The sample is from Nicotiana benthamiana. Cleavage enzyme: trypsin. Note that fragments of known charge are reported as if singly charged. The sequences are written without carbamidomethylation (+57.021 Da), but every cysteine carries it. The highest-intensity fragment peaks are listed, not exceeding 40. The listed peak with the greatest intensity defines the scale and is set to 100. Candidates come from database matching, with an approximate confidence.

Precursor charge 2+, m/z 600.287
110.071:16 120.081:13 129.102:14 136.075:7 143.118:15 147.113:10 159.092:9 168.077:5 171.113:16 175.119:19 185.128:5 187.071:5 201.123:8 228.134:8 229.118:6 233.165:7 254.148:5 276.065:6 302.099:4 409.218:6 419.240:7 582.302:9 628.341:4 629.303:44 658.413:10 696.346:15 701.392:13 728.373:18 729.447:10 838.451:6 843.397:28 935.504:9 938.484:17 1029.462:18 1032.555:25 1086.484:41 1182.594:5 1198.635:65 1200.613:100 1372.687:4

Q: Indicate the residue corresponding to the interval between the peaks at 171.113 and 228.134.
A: The residue matching the gap of 57.021 is glycine (G), residue mass 57.021.

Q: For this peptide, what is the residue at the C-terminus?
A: Residue: arginine (R).

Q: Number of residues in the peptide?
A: 11 residues in total.

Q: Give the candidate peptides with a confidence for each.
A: LGGEDVGYSFR
Posterior probability: 0.99

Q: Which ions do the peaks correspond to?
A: imm. F 120.081; imm. Y 136.075; a2 143.118; b2 171.113; y1 175.119; b3 228.134; GED internal 302.099; y3 409.218; y5 629.303; y6 728.373; y7 843.397; y9 1029.462; y10 1086.484

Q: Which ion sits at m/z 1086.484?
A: At m/z 1086.484 the ion is y10, which denotes the last 10 residues (GGEDVGYSFR), charge 1+.

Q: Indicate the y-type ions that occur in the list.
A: y1, y3, y5, y6, y7, y9 and y10.

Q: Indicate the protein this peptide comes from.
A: Protein LOW PSII ACCUMULATION 1, chloroplastic (LOC104225502, A0A1U7WLT0, Nicotiana sylvestris), residues 160 to 170 (other genes whose proteins hold it: 1).

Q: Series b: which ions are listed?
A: b2 and b3.